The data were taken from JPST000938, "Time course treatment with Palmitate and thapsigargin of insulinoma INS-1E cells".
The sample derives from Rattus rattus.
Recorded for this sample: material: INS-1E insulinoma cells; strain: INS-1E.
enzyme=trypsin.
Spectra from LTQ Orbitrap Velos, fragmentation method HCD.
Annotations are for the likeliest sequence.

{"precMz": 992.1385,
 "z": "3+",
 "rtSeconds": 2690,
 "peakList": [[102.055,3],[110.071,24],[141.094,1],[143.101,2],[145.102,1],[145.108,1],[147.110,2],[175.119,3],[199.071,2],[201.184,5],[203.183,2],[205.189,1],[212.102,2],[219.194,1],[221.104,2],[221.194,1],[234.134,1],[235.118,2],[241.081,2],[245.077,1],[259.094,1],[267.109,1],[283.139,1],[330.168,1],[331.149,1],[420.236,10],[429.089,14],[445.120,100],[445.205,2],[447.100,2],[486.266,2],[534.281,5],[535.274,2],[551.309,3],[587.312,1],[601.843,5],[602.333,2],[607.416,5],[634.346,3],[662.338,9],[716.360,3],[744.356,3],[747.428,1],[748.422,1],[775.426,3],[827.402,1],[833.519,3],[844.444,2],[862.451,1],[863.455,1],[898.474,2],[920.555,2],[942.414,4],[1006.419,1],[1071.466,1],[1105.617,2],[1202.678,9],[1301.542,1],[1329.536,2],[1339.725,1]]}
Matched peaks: 102.055 a1, 110.071 immonium H, 175.119 y1, 199.071 b2-H2O, 235.118 b4-NH3(2+), 283.139 internal-PNA, 330.168 b3, 486.266 b4, 601.843 y8(2+), 607.416 y2, 716.360 a6, 744.356 b6, 833.519 y4, 920.555 y5, 942.414 b8-CH4SO, 1006.419 b8, 1071.466 b18(2+), 1105.617 y7, 1202.678 y8, 1329.536 b11-CH4SO, 1339.725 y9
Top hit: [+42.0106]-SSLREEM[+15.9949]DEEELEHPNASPEK[+304.2054]R, 99%
Modifications: acetylation on the N-terminus, oxidation on M7 and an iTRAQ 8-plex tag on K21 | Error: +0.3 ppm | Backbone bonds with an ion: 11 of 21 | Order not shown by the fragments: S1-L3, M7-D8, E9-E13, N16-A17, P19-E20